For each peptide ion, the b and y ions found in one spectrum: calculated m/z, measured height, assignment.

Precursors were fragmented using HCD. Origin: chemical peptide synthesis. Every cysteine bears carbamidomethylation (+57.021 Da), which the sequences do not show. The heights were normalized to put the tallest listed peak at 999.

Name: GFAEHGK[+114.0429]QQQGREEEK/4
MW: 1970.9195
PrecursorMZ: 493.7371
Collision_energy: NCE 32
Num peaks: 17
147.1128 60 y1
205.0972 100 b2
276.1554 70 y2
374.1852 10 y6^2
438.2145 10 y7^2
485.2305 20 b8^2
502.2438 20 y8^2
523.2573 420 y12^3
566.2731 120 y9^2
589.9505 999 y14^3
638.9733 30 y15^3
687.3420 40 y10^2
715.8528 240 y11^2
747.3632 110 y6
784.3822 140 y12^2
875.4218 20 y7
1003.4803 10 y8

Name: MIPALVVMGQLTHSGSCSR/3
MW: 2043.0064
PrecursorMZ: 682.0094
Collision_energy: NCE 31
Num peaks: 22
175.1190 140 y1
245.1318 260 b2
395.6667 70 y7^2
413.2217 30 b4
446.1905 40 y8^2
502.7325 20 y9^2
566.2351 150 y5
595.2726 430 y11^2
625.3742 40 b6
653.2672 310 y6
660.7928 649 y12^2
710.3270 999 y13^2
759.8612 669 y14^2
790.3260 240 y7
816.4033 789 y15^2
851.9218 340 y16^2
891.3737 250 y8
900.4482 789 y17^2
1004.4578 110 y9
1189.5378 240 y11
1320.5784 130 y12
1419.6467 80 y13

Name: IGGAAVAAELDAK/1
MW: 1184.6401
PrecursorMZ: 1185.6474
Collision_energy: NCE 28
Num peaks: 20
218.1499 160 y2
299.1714 90 b4
333.1768 100 y3
370.2085 310 b5
446.2609 340 y4
469.2769 509 b6
540.3140 450 b7
575.3035 549 y5
611.3511 390 b8
646.3406 799 y6
717.3777 959 y7
740.3937 999 b9
816.4462 300 y8
853.4778 370 b10
887.4833 210 y9
958.5204 60 y10
968.5048 869 b11
1015.5419 230 y11
1039.5419 290 b12
1072.5634 110 y12

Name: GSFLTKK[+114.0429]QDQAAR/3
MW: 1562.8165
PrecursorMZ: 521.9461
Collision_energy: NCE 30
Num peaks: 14
145.0608 70 b2
175.1190 100 y1
246.1561 20 y2
292.1292 100 b3
317.1932 90 y3
445.2518 200 y4
465.7412 60 y7^2
529.7887 250 y8^2
560.2787 210 y5
580.3126 999 y9^2
636.8546 759 y10^2
688.3373 150 y6
710.3888 310 y11^2
930.4752 120 y7